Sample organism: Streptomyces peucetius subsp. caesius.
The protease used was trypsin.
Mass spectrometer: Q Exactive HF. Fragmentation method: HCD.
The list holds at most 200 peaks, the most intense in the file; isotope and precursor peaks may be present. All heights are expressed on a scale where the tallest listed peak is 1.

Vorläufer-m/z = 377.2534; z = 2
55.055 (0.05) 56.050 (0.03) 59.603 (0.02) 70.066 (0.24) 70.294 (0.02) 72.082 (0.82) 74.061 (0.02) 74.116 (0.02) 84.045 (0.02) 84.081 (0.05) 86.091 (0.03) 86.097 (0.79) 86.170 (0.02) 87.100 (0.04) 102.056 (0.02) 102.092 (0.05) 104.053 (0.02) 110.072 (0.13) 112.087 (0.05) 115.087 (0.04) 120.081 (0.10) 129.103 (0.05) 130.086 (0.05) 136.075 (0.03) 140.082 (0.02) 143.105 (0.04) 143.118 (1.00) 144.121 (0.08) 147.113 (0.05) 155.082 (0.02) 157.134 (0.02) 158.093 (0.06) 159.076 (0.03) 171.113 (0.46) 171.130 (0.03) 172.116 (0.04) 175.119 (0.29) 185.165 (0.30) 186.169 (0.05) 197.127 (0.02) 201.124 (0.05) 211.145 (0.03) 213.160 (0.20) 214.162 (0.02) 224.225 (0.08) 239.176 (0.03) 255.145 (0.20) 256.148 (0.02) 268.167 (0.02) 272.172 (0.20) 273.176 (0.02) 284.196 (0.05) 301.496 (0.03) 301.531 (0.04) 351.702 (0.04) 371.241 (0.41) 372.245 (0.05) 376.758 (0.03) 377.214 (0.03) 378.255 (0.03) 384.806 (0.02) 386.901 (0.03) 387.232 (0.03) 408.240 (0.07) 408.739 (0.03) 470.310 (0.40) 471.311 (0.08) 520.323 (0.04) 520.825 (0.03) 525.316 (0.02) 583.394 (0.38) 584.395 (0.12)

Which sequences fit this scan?
  AVLVVPR	secure

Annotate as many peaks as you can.
70.066 imm P, 72.082 imm V, 86.097 imm L/I, 87.100 imm L/I isotope, 112.087 imm R-NH3, 143.118 a(2), 144.121 a(2) isotope, 158.093 y(1)-NH3, 171.113 b(2), 172.116 b(2) isotope, 175.119 y(1), 185.165 VL-CO internal, 186.169 VL-CO internal isotope, 197.127 VP internal, 213.160 VL internal, 214.162 VL internal isotope, 255.145 y(2)-NH3, 256.148 y(2)-NH3 isotope, 272.172 y(2), 273.176 y(2) isotope, 284.196 b(3), 371.241 y(3), 372.245 y(3) isotope, 470.310 y(4), 471.311 y(4) isotope, 583.394 y(5), 584.395 y(5) isotope

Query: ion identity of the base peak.
Ion a(2) is the peak at m/z 143.118: the first 2 residues (AV), charge 1+, minus CO.

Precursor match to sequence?
With a calculated m/z of 377.2527, the error comes to +1.8 ppm.